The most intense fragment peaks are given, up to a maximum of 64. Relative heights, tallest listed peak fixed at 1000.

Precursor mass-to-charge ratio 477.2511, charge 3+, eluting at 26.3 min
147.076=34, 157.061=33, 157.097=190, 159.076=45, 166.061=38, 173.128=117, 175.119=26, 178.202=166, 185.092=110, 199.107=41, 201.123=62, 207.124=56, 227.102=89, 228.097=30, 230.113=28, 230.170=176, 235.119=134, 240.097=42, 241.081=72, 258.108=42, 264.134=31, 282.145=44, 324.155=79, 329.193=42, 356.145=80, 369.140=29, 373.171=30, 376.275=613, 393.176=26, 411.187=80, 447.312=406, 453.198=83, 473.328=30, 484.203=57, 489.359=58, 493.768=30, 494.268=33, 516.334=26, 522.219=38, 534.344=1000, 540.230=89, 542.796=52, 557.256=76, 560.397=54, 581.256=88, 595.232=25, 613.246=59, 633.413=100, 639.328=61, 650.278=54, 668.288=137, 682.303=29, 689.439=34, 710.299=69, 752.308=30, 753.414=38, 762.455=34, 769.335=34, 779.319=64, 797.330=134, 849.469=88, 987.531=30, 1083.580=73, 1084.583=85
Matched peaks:
376.28: y1
447.31: y2
534.34: y3
633.41: y4
762.46: y5
185.09: b2
282.15: b3
411.19: b4
540.23: b5
668.29: b6
797.33: b7
516.33: y3-H2O
264.13: b3-H2O
393.18: b4-H2O
522.22: b5-H2O
650.28: b6-H2O
779.32: b7-H2O
157.10: a2
769.34: a7
159.08: int. SA
199.11: int. PE-CO
227.10: int. PE
230.11: int. EQ-CO
240.10: int. EQ-H2O
258.11: int. EQ
324.16: int. PPE
356.15: int. PEE
453.20: int. PPEE
484.20: int. PEEQ
581.26: int. PPEEQ
613.25: int. PEEQE
710.30: int. PPEEQE
230.17: cleaved tag
Top candidate: SPPEEQEVSAK[TMT6plex] 0.99
Modifications: a TMT 6/10/11-plex tag on K11
Molecular formula: C58[13C]4H101N14[15N]O23
Monoisotopic mass: 1428.7299 Da
Precursor mass error: +1.1 ppm
Explained intensity: 71%
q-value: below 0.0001
Source protein: Calcium-independent phospholipase A2-gamma (Pnpla8, Q8K1N1)
Location: 313-323
Species: Mus musculus
Residues the ladder does not order: S1-P2

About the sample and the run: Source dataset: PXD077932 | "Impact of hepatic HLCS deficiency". The sample analysed here came from Mus musculus. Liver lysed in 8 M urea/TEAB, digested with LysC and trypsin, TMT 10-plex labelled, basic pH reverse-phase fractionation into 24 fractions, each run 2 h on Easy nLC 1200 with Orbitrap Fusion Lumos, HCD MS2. Conditions of this sample: run type: fraction series; material: liver; genotype: Hlcs floxed; time: 24 h fasted; tmt mix: eGFP-injected control and iCre-injected Hlcs liver knockout; fraction: 22. Enzyme: trypsin. Recorded with HCD fragmentation (instrument: Orbitrap Fusion Lumos).